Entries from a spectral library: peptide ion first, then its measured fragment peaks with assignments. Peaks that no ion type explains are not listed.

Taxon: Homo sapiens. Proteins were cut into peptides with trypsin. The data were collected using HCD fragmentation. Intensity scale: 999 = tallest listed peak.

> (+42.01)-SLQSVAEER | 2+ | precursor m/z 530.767
(101.071;248) (imm. Q), (102.055;202) (a_1), (130.050;74) (b_1),
(158.092;119) (y_1-NH3), (175.119;624) (y_1), (187.108;89) (int(SV)),
(201.087;78) (int(AE)), (225.123;609) (b_2-H2O), (242.149;331) (int(LQ)),
(243.133;150) (b_2), (287.134;82) (y_2-NH3), (304.161;489) (y_2),
(400.697;112) (y_7-H2O++), (433.202;128) (y_3), (440.213;152) (b_4-H2O),
(504.240;554) (y_4), (603.310;309) (y_5), (690.341;999) (y_6),
(800.392;123) (y_7-H2O), (801.375;269) (y_7-NH3), (818.400;297) (y_7)
Probability: 99%

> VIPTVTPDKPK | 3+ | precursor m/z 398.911
(129.104;281) (y_1-H2O), (147.114;73) (y_1), (171.114;251) (int(PT-CO)),
(173.131;69) (int(TV-CO)), (181.098;322) (int(PT-H2O)), (185.166;999) (a_2),
(199.109;252) (int(PT)), (201.125;119) (int(TV)), (213.161;86) (b_2),
(244.168;211) (y_2), (314.136;76) (int(TPD)), (328.194;79) (y_9+++),
(341.185;393) (int(PDK)), (372.264;132) (y_3), (491.787;114) (y_9++),
(584.345;363) (y_5), (685.391;117) (y_6), (784.457;379) (y_7),
(885.511;366) (y_8)
Probability: 99%

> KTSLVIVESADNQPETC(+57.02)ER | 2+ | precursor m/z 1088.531
(175.119;191) (y_1), (201.124;101) (int(SL)), (213.160;106) (int(LV)),
(230.150;110) (b_2), (284.161;176) (int(TSL-H2O)), (300.192;180) (int(SLV)),
(302.172;151) (int(TSL)), (401.239;182) (int(TSLV)), (402.270;172) (a_4),
(412.255;109) (b_4-H2O), (413.277;98) (int(SLVI)), (430.266;190) (b_4),
(464.192;92) (y_3), (501.340;432) (a_5), (511.324;180) (b_5-H2O),
(529.335;511) (b_5), (565.240;232) (y_4), (614.424;227) (a_6),
(624.408;93) (b_6-H2O), (642.419;367) (b_6), (741.488;223) (b_7),
(774.309;148) (y_6-NH3), (791.336;589) (y_6), (919.395;99) (y_7),
(1033.437;638) (y_8), (1148.464;226) (y_9), (1219.502;251) (y_10),
(1306.534;645) (y_11), (1417.567;114) (y_12-H2O), (1435.576;750) (y_12),
(1534.644;999) (y_13), (1647.728;725) (y_14), (1746.794;181) (y_15)
Probability: 99%

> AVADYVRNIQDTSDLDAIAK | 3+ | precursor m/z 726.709
(101.071;59) (imm. Q), (129.102;280) (y_1-H2O), (130.086;125) (y_1-NH3),
(136.076;142) (imm. Y), (143.118;999) (a_2), (147.113;196) (y_1),
(171.113;586) (b_2), (201.124;71) (y_2-NH3), (218.150;156) (y_2),
(242.150;97) (b_3), (357.177;57) (b_4), (402.271;127) (y_4),
(630.382;71) (y_6), (720.697;187) (parent-H2O+++), (745.409;71) (y_7),
(780.407;68) (y_14++), (829.940;114) (y_15++), (832.443;146) (y_8),
(889.451;127) (b_8), (911.471;168) (y_16++), (933.496;118) (y_9),
(959.987;77) (y_17-H2O++), (968.985;209) (y_17++), (995.494;69) (y_18-H2O++),
(995.995;120) (y_18-NH3++), (1002.533;59) (b_9), (1004.502;766) (y_18++),
(1048.517;120) (y_10), (1176.577;67) (y_11)
Probability: 99%

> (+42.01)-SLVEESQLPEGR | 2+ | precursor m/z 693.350
(175.119;118) (y_1), (201.124;85) (int(VE-CO)), (215.139;559) (a_2),
(225.124;765) (b_2-H2O), (229.119;245) (int(VE)), (232.141;248) (y_2),
(243.134;381) (b_2), (259.093;81) (int(EE)), (324.192;313) (b_3-H2O),
(342.202;57) (b_3), (358.161;107) (int(VEE)), (441.209;175) (y_4-NH3),
(453.235;131) (b_4-H2O), (458.236;999) (y_4), (471.245;78) (b_4),
(571.320;320) (y_5), (582.278;73) (b_5-H2O), (699.379;184) (y_6),
(786.411;684) (y_7), (897.442;74) (y_8-H2O), (915.453;539) (y_8),
(928.463;62) (b_8), (1026.486;138) (y_9-H2O), (1044.496;936) (y_9),
(1143.565;766) (y_10)
Probability: 99%